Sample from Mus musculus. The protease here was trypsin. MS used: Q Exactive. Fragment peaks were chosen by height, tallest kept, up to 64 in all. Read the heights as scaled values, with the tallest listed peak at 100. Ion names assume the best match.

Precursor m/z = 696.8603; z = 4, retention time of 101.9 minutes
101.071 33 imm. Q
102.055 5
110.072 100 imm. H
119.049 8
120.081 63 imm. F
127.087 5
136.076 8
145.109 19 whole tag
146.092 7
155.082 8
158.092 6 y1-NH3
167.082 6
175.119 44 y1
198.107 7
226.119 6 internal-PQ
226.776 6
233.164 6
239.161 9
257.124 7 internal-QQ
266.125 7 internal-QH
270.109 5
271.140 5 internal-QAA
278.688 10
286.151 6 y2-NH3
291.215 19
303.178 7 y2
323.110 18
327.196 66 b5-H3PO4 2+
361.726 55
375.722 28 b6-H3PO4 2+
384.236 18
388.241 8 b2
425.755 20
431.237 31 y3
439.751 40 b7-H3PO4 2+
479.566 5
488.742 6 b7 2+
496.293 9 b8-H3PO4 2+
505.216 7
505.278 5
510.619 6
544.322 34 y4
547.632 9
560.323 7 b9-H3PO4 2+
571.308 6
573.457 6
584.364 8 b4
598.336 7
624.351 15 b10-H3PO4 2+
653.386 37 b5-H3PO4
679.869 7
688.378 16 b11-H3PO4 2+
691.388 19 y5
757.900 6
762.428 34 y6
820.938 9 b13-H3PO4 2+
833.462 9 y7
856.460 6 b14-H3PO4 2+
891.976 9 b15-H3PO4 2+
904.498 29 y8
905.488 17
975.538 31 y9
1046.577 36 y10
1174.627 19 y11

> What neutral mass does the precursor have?
(m/z − 1.00728) × 4 = 2783.412 Da.

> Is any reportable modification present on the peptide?
Yes, as follows: an iTRAQ 4-plex tag on the N-terminus and phosphorylation on S5.

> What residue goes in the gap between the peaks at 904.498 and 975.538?
Delta = 71.040; match: alanine (A) (residue mass 71.037).

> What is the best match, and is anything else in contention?
(itraq4)-RSPVS(ph)PQLQQQHQAAAAAFLQQR (0.99)

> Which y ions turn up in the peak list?
y1, y2, y3, y4, y5, y6, y7, y8, y9, y10 and y11.

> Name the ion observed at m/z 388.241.
Peak at m/z 388.241, assigned b2: the first 2 residues (RS), charge 1+.

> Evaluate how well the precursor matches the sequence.
Calculated m/z: 696.8598; error: +0.7 ppm.